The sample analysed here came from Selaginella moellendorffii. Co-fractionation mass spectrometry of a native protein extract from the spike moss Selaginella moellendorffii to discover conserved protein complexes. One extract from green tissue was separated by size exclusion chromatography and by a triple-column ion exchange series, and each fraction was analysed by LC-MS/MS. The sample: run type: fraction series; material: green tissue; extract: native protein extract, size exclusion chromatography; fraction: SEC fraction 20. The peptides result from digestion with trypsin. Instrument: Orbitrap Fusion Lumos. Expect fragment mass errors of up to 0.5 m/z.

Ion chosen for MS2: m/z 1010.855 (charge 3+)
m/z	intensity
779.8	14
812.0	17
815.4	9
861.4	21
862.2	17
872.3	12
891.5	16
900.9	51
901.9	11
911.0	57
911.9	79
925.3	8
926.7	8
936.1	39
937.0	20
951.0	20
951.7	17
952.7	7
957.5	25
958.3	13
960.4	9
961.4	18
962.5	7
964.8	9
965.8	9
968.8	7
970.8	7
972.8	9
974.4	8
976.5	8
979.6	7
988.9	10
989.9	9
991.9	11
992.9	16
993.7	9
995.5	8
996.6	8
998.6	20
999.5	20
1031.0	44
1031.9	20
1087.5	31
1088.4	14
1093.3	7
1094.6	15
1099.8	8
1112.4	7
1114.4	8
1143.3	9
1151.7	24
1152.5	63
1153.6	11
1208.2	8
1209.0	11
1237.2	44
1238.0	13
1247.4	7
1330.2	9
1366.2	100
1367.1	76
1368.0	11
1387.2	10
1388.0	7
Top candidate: EQNGEGIELFLGN[Deamidated]AGTAM[Oxidation]RPLTAAVAVAGR
Reliability: 0.35
Also possible: none of these (0.65)
Measured neutral mass: 3029.543 Da
Identified fragments: 1152.5 -> y23^2, 900.9 -> y19^2, 1031.0 -> y21^2, 1237.2 -> y25^2, 1087.5 -> y22^2, 957.5 -> y20^2, 779.8 -> y16^2, 1209.0 -> y24^2, 1387.2 -> y28^2, 815.4 -> y9, 1330.2 -> y27^2, 925.3 -> b18^2 or y28^3